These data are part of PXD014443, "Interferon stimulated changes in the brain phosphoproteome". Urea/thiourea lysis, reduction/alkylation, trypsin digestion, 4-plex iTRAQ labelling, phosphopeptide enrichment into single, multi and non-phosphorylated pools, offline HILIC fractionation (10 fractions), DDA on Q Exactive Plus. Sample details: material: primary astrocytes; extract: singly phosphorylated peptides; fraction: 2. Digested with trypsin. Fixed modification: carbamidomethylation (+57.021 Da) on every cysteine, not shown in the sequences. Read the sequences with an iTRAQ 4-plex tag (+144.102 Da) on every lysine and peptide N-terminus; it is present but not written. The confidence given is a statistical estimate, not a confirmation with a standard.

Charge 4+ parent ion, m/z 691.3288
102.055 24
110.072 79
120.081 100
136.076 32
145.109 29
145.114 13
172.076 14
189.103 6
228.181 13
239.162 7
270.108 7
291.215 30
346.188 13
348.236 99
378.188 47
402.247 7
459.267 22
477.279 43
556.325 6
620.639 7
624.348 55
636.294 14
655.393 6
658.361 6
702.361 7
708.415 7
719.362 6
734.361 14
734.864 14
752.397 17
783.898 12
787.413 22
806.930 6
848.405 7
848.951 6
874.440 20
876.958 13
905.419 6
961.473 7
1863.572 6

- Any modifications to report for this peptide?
  Yes. Mods: oxidation on M1 and phosphorylation on S4.

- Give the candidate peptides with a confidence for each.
  M(ox)QFS(ph)FEGPEKVHSSYFEGK
Est. probability: 99%

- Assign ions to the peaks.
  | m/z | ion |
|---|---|
| 102.055 | Imm-E |
| 110.072 | Imm-H |
| 120.081 | Imm-F |
| 136.076 | Imm-Y |
| 145.109 | intact tag |
| 291.215 | y1 |
| 348.236 | y2 |
| 402.247 | internal EK |
| 459.267 | y3-H2O |
| 477.279 | y3 |
| 556.325 | internal GPEK |
| 624.348 | y4 |
| 636.294 | b4-H3PO4 |
| 734.361 | b10-H3PO4^2 |
| 734.864 | b10-H3PO4^2 iso1 |
| 783.898 | b11-H3PO4^2 |
| 787.413 | y5 |
| 874.440 | y6 |
| 876.958 | y13^2 |
| 961.473 | y7 |

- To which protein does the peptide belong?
  IQ motif and SEC7 domain-containing protein 1 (Iqsec1, Q8R0S2), residues 176 to 194.

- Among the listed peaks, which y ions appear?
  y1, y2, y3, y4, y5, y6, y7 and y13.